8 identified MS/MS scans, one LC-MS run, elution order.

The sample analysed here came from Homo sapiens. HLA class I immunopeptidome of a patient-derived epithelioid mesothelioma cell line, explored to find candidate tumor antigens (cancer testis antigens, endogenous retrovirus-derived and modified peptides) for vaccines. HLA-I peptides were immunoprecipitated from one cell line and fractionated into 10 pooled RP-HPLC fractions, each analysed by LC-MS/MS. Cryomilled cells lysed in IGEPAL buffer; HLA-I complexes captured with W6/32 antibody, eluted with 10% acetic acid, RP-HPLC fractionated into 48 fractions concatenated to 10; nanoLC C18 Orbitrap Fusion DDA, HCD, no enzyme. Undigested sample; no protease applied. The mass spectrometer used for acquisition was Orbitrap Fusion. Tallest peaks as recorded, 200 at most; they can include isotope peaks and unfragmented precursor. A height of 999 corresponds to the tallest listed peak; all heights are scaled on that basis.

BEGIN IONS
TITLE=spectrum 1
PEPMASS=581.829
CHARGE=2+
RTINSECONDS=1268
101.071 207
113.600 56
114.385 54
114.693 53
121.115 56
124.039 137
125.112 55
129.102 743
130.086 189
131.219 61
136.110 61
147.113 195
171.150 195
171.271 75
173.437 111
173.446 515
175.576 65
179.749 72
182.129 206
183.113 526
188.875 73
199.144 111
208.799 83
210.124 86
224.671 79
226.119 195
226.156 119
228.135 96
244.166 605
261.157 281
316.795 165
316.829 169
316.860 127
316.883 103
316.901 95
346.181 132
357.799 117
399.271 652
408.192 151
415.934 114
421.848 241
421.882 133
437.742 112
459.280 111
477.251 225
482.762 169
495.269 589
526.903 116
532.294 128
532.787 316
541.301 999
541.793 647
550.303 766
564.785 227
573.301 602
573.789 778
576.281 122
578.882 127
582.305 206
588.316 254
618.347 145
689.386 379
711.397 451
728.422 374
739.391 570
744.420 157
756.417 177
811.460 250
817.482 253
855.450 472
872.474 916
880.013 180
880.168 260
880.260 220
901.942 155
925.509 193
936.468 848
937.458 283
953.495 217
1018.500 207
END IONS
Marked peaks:
129.102 y1-H2O
244.166 y2
689.386 y7
817.482 y8
171.150 a2
147.113 y1
130.086 y1-NH3
482.762 y9++
618.347 y6
346.181 b3
532.294 y10++
226.156 y2-H2O
199.144 b2
Suggested sequence: VVM(ox)KASSSLPK
ID confidence: highly likely, 90%
Chemical formula: C50H91N13O16S
Bonds covered: 7 of 10
Source protein: Leydig cell tumor 10 kDa protein homolog (C19orf53, Q9UNZ5)

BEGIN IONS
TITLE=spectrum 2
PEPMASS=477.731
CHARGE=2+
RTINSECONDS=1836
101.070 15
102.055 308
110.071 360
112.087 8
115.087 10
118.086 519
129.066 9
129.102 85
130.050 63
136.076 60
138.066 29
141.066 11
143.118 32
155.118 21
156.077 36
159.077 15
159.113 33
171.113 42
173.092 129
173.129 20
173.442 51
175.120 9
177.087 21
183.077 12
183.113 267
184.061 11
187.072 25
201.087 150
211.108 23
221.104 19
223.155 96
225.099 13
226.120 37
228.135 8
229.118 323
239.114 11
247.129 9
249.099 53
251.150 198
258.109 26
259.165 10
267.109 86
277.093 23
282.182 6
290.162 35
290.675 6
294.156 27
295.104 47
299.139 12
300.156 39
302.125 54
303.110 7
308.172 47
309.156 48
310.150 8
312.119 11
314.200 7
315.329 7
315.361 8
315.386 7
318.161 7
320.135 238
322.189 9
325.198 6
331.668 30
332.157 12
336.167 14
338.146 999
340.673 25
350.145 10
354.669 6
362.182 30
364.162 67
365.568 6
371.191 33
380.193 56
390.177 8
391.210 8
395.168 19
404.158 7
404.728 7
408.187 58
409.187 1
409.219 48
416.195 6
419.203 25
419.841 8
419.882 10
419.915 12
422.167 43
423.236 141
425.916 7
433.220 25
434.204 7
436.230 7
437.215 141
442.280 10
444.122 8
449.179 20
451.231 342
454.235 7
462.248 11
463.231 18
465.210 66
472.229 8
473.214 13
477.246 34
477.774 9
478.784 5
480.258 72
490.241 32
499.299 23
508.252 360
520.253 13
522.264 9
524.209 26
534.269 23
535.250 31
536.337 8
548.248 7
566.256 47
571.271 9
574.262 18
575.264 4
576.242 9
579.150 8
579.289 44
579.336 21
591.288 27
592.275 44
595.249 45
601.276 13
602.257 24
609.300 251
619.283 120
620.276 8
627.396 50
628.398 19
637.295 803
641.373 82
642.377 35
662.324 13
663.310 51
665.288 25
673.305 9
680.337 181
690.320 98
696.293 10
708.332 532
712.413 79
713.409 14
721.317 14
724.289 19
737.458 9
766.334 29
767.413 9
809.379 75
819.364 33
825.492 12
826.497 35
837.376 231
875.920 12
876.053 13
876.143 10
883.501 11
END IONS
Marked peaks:
338.146 b3
637.295 b6
708.332 b7
118.086 y1
110.071 imm. H
508.252 b5
451.231 b4
229.118 y2-H2O
102.055 imm. E
609.300 a6
320.135 b3-H2O
837.376 b8
251.150 internal HL
680.337 a7
201.087 b2
437.215 internal EHLG
423.236 a4
173.092 a2
619.283 b6-H2O
690.320 b7-H2O
223.155 internal HL-CO
267.109 internal EH
809.379 a8
480.258 a5
380.193 internal EHL
249.099 internal EH-H2O
308.172 internal HLG
171.113 internal LG
300.156 y3-H2O
226.120 b4++
819.364 b8-H2O
371.191 internal LGEA
143.118 internal LG-CO
490.241 b5-H2O
362.182 internal EHL-H2O
258.109 internal GEA
187.072 internal GE
433.220 b4-H2O
159.077 internal GE-CO
183.077 b2-H2O
239.114 internal EH-CO
247.129 y2
310.150 a3
354.669 b7++
Suggested sequence: AEHLGEAEV
ID confidence: almost certain, 99%
Chemical formula: C40H63N11O16
Bonds covered: 7 of 8
Source protein: Mannosyl-oligosaccharide glucosidase (MOGS, Q13724)

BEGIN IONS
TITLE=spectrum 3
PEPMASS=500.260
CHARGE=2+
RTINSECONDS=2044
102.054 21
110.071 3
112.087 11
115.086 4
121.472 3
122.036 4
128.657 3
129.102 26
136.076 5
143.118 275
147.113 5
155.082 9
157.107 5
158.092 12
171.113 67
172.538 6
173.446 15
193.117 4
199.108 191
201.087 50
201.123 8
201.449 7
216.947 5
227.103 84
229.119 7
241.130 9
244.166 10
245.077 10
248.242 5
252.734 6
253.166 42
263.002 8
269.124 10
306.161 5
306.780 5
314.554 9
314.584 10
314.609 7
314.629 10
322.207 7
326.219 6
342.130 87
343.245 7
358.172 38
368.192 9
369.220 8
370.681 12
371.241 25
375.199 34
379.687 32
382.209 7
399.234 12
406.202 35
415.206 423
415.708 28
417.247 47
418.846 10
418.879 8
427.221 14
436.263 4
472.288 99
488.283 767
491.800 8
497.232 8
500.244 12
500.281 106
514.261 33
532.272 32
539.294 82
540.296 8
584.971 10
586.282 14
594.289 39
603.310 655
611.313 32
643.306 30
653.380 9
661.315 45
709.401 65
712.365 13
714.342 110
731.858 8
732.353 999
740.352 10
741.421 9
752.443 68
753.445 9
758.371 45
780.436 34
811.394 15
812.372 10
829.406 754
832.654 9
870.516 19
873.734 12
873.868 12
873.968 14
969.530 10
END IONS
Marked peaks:
732.353 y6
488.283 y4
829.406 y7
603.310 y5
415.206 y7++
143.118 a2
199.108 internal PE-CO
714.342 y6-H2O
342.130 internal PED
227.103 internal PE
171.113 b2
201.087 y2-H2O
358.172 y3-NH3
406.202 y7-H2O++
375.199 y3
514.261 internal EDLR
611.313 internal PEDLR
415.708 y7++ 13C
102.054 imm. E
811.394 y7-H2O
586.282 y5-NH3
399.234 internal LRE
112.087 imm. R-NH3
812.372 y7-NH3
245.077 internal ED
201.123 internal DL-CO
229.119 internal DL
382.209 b7-H2O++
Suggested sequence: AVPEDLREA
ID confidence: almost certain, 99%
Chemical formula: C42H70N12O16
Bonds covered: 5 of 8
Source protein: RNA-binding protein FXR2 (FXR2, P51116)

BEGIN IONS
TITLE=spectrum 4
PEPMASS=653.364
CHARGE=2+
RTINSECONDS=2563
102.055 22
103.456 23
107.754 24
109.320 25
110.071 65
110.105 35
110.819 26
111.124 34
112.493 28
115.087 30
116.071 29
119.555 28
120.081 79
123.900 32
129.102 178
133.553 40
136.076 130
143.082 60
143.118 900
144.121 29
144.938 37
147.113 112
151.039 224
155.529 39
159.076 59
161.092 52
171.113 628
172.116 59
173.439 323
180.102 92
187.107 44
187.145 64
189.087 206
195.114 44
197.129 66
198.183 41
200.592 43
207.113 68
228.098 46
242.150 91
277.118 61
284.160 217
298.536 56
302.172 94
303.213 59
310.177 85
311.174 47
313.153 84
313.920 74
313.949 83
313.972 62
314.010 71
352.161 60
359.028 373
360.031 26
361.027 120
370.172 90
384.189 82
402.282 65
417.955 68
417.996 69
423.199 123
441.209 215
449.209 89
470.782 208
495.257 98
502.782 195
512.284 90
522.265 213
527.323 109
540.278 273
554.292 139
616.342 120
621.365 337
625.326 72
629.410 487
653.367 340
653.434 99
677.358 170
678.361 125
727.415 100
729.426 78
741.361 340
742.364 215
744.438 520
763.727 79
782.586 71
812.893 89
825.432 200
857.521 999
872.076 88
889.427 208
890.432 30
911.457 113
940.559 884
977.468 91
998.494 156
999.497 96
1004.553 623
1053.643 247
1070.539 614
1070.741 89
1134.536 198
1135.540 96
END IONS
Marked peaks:
857.521 y7
940.559 y8-CH4SO
1004.553 y8
744.438 y6
629.410 y5
653.367 precursor++
621.365 precursor-CH4SO++
1053.643 y9-CH4SO
284.160 b3-H2O
470.782 y8-CH4SO++
189.087 b2
502.782 y8++
129.102 y1-H2O
147.113 y1
727.415 y6-NH3
302.172 b3
449.209 b4
402.282 y3
303.213 y2
161.092 a2
Suggested sequence: STIM(ox)LDNIVRK
ID confidence: almost certain, 99%
Chemical formula: C55H100N16O18S
Bonds covered: 8 of 10
Source protein: Transcription intermediary factor 1-alpha (TRIM24, O15164)

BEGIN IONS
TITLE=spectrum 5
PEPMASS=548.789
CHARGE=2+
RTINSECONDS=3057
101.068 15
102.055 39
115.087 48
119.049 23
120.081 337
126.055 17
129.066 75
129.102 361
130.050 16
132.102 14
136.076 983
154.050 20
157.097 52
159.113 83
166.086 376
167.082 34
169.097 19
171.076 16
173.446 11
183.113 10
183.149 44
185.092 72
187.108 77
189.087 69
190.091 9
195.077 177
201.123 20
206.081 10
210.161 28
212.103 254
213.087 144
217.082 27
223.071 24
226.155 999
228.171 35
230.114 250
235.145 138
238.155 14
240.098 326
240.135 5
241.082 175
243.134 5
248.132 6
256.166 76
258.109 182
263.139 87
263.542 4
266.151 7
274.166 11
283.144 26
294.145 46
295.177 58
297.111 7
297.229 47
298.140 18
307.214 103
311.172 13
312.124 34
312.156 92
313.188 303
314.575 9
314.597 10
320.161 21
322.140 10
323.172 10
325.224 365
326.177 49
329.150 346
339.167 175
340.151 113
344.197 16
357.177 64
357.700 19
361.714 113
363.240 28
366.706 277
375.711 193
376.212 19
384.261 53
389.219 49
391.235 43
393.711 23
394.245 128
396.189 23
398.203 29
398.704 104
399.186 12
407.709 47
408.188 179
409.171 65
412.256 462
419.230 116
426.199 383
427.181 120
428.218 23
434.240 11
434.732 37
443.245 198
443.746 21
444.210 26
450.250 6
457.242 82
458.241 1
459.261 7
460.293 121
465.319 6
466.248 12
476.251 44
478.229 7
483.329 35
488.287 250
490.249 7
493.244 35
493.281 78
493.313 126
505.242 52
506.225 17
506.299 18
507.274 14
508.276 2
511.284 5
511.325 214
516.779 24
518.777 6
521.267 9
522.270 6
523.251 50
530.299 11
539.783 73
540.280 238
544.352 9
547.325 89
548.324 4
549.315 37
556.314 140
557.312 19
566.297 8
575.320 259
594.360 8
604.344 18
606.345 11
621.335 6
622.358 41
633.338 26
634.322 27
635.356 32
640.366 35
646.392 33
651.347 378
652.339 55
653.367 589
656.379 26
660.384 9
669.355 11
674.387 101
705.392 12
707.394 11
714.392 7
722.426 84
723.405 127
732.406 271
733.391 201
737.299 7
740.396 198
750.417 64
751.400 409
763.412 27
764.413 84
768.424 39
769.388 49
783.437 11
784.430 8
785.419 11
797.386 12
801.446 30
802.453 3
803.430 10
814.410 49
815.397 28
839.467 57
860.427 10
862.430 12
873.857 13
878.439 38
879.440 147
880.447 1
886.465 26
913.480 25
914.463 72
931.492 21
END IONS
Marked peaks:
226.155 internal PK
136.076 imm. Y
653.367 y5
412.256 internal VSPK
751.400 b7-NH3
426.199 b4-H2O
651.347 b6-H2O
166.086 y1
325.224 internal PKV
329.150 y2
120.081 imm. F
240.098 b2-H2O
313.188 internal SPK
230.114 a2
488.287 internal PKVY
540.280 precursor-NH3++
740.396 y6
375.711 b7-H2O++
258.109 b2
241.082 b2-NH3
339.167 b3-H2O
556.314 y4
235.145 internal VY-CO
427.181 b4-NH3
340.151 b3-NH3
263.139 internal VY
159.113 internal VS-CO
457.242 b8-H2O++
187.108 internal VS
539.783 precursor-H2O++
914.463 b8-NH3
185.092 internal SP
357.177 b3
750.417 b7-H2O
295.177 internal SPK-H2O
839.467 y7
157.097 internal SP-CO
523.251 b5-H2O
326.177 b6-H2O++
391.235 internal KVY
102.055 imm. E
768.424 b7
228.171 internal KV
167.082 internal SP-H2O
444.210 b4
913.480 b8-H2O
428.218 y3
931.492 b8
376.212 b7-H2O++ 13C
169.097 internal VS-H2O
557.312 y4 13C
466.248 b8++
669.355 b6
Suggested sequence: QEVSPKVYF
ID confidence: almost certain, 99%
Chemical formula: C52H77N11O15
Bonds covered: 7 of 8
Source protein: Ubiquitin carboxyl-terminal hydrolase isozyme L1 (UCHL1, P09936)

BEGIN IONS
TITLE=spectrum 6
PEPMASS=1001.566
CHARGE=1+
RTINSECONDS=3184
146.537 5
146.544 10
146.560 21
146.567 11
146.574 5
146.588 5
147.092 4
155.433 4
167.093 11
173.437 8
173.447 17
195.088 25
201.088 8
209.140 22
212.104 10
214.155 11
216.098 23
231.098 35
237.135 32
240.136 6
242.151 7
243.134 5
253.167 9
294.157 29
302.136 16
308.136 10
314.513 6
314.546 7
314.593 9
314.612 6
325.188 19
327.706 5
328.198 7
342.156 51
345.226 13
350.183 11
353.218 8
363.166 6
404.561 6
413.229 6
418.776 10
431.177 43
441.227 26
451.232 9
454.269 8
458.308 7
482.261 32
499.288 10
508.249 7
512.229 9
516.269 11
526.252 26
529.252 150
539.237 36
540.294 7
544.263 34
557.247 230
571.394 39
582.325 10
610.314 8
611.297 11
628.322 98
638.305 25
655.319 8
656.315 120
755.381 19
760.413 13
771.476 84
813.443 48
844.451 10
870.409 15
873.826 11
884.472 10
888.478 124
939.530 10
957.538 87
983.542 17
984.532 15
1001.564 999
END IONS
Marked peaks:
1001.564 precursor
771.476 y7
813.443 b7
431.177 b4
571.394 y5
231.098 b2
544.263 b5
526.252 b5-H2O
983.542 precursor-H2O
302.136 b3
984.532 precursor-NH3
345.226 y3
516.269 a5
458.308 y4
Suggested sequence: TEAELIRGI
ID confidence: almost certain, 99%
Chemical formula: C43H76N12O15
Bonds covered: 6 of 8
Source protein: Condensin complex subunit 1 (NCAPD2, Q15021)
Further peaks fit a co-eluting peptide: SQFGHVVDI, 1+, precursor 1001.51. Ions: b2 216.098, b3 363.166, b5 557.247, y5 582.325, b6 656.315, b7 755.381, b8 870.409

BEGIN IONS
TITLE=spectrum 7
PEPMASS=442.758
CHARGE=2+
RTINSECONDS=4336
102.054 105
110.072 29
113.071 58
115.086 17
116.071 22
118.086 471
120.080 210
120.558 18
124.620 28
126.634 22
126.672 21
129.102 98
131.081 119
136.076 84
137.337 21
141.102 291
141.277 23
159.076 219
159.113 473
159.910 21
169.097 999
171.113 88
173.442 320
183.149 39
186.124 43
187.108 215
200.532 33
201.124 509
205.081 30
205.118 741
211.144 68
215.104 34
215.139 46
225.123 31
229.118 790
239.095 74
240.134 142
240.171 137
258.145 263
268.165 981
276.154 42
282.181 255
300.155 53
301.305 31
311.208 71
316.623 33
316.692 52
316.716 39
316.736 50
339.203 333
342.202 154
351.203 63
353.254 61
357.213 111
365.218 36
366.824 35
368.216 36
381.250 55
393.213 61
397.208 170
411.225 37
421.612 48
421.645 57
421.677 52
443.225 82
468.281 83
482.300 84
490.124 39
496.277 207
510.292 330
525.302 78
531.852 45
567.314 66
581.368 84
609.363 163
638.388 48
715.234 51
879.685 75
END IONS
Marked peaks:
268.165 internal PAV
229.118 b2
205.118 y2
201.124 a2
118.086 y1
339.203 internal PAVA
510.292 b5
258.145 y3-H2O
282.181 internal LPA
187.108 y2-H2O
609.363 b6
342.202 b3
357.213 y4-H2O
102.054 imm. E
482.300 a5
581.368 a6
525.302 y6-H2O
381.250 internal LPAV
638.388 y7-H2O
276.154 y3
411.225 internal ELPA
Suggested sequence: VELPAVASV
ID confidence: almost certain, 99%
Chemical formula: C40H69N9O13
Bonds covered: 6 of 8
Source protein: Polyhomeotic-like protein 3 (PHC3, Q8NDX5)

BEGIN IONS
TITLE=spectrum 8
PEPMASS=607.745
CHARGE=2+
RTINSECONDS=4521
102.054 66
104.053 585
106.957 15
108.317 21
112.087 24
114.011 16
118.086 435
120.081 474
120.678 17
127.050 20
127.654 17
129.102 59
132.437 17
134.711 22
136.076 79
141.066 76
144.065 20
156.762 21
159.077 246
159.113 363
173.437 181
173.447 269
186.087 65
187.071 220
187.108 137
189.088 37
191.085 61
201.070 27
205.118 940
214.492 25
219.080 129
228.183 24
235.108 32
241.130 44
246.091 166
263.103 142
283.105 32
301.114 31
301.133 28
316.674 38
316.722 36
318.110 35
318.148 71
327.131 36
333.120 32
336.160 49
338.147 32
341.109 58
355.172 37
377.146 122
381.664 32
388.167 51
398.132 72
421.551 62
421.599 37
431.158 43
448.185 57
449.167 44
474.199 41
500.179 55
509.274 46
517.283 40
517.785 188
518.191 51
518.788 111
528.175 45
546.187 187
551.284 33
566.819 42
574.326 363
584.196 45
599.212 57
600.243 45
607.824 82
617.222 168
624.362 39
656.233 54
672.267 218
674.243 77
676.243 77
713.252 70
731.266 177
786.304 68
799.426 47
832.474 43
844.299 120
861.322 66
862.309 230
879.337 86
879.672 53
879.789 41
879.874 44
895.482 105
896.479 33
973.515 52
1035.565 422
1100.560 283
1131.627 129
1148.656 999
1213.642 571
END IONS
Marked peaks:
205.118 y2
104.053 imm. M
120.081 imm. F
118.086 y1
159.077 a2
862.309 b9-NH3
187.071 b2
546.187 b5-NH3
731.266 b8-NH3
617.222 b6-NH3
246.091 internal GGM
187.108 y2-H2O
377.146 internal FDN
879.337 b9
674.243 b7-NH3
318.148 y3-H2O
861.322 b9-H2O
102.054 imm. E
186.087 internal AGG
448.185 internal FDNA
336.160 y3
449.167 b4
431.158 b4-H2O
301.114 internal DNA
Suggested sequence: GEFDNAGGMMSV
ID confidence: highly likely, 90%
Chemical formula: C49H75N13O19S2
Bonds covered: 5 of 11
Source protein: Serine/threonine-protein phosphatase PP1-beta catalytic subunit (PPP1CB, P62140)